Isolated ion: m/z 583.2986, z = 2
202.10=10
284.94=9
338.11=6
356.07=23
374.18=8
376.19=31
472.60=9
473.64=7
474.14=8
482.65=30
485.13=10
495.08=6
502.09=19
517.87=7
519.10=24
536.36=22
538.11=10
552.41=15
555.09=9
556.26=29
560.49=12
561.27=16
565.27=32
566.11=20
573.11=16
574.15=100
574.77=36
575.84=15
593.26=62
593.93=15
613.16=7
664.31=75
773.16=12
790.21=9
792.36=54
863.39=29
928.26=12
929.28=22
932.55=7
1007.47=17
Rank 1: NSTAQAGC[+57.0215]K[+229.1629] (very strong)
Modified residues: carbamidomethylation on C8 and a TMT 6/10/11-plex tag on K9
Theoretical neutral mass: 1164.5760 Da
Share of listed intensity explained: 64%
Neutral mass: 1164.583 Da
Residues the ladder does not order: N1-S2
Annotation:
202.10=10 b2
284.94=9 none
338.11=6 none
356.07=23 b4-H2O
374.18=8 b4
376.19=31 y1
472.60=9 none
473.64=7 none
474.14=8 none
482.65=30 y7 2+
485.13=10 b5-NH3
495.08=6 none
502.09=19 b5
517.87=7 none
519.10=24 none
536.36=22 y2
538.11=10 none
552.41=15 none
555.09=9 none
556.26=29 b6-NH3
560.49=12 none
561.27=16 none
565.27=32 none
566.11=20 none
573.11=16 b6
574.15=100 precursor-H2O 2+
574.77=36 none
575.84=15 none
593.26=62 y3
593.93=15 none
613.16=7 b7-NH3
664.31=75 y4
773.16=12 b8-NH3
790.21=9 b8
792.36=54 y5
863.39=29 y6
928.26=12 none
929.28=22 none
932.55=7 none
1007.47=17 none

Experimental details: The analysed material came from Escherichia coli. Sample conditions: strain: DH5-alpha; material: cell lysate digest; medium: LB broth. Protease used: trypsin. Fragmentation by CID; spectra measured on Orbitrap Fusion. Low-resolution MS/MS; allow 0.5 m/z on fragment masses.